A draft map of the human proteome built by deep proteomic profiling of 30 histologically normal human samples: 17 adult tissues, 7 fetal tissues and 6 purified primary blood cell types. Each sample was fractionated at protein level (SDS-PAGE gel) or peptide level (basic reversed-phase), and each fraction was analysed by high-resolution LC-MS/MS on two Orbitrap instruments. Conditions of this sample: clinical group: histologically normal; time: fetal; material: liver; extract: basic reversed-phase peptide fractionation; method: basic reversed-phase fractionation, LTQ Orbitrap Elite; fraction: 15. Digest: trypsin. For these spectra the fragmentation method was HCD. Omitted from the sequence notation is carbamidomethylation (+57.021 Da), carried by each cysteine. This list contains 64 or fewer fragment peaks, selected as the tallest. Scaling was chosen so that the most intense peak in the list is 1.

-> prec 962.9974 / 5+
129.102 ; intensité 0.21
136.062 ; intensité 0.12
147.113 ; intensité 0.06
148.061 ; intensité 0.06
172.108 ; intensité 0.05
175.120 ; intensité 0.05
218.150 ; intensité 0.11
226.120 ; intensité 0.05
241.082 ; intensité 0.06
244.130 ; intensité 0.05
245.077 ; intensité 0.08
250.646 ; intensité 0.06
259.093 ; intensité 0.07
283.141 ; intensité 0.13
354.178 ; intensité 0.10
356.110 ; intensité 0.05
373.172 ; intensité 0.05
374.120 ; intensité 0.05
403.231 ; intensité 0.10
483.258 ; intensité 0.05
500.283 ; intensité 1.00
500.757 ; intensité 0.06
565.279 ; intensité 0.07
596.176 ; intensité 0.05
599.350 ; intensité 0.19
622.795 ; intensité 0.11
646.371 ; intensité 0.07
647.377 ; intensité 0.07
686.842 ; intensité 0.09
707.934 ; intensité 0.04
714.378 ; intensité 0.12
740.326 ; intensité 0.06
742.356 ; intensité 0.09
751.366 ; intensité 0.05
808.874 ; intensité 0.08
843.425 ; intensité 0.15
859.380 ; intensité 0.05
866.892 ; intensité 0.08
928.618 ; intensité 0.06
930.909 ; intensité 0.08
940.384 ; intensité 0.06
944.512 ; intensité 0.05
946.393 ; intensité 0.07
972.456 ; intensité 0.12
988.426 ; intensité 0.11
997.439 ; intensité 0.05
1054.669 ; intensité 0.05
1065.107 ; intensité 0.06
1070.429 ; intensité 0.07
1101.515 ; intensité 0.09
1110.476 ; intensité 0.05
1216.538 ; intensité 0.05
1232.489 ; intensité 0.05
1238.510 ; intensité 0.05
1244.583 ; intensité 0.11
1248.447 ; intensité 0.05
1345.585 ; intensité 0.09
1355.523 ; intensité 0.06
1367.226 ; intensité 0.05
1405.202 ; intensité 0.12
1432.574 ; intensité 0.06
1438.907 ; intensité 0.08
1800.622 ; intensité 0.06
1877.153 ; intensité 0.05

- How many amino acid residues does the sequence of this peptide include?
  A total of 40 residues.

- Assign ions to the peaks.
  [(147.113, "y1 +K"), (218.150, "y2 +A"), (403.231, "y4 +GQ"), (500.283, "y5 +P"), (250.646, "y5^2"), (599.350, "y6 +V"), (714.378, "y7 +D"), (843.425, "y8 +E"), (972.456, "y9 +E"), (1101.515, "y10 +E"), (1216.538, "y11 +D"), (1345.585, "y12 +E"), (859.380, "y15^2 +DKE"), (1232.489, "y21^2"), (500.757, "b8^2"), (565.279, "b9^2 +E"), (1244.583, "b10 +D"), (622.795, "b10^2"), (686.842, "b11^2 +K"), (751.366, "b12^2 +E"), (808.874, "b13^2 +D"), (930.909, "b15^2 +DE"), (988.426, "b16^2 +D"), (740.326, "b18^3 +KD"), (1070.429, "b26^3"), (129.102, "y1-H2O"), (483.258, "y5-NH3"), (742.356, "b12-H2O^2"), (241.082, "int(EE-H2O)"), (244.130, "int(DK)"), (245.077, "int(ED)"), (259.093, "int(EE)"), (283.141, "int(PGQ)"), (354.178, "int(PGQA)"), (356.110, "int(EDE-H2O)"), (373.172, "int(EDK)"), (374.120, "int(EDE)")]

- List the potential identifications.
  * KRKEEEEAEDKEDDEDKDEDEEDEEDKEEDEEEDVPGQAK | secure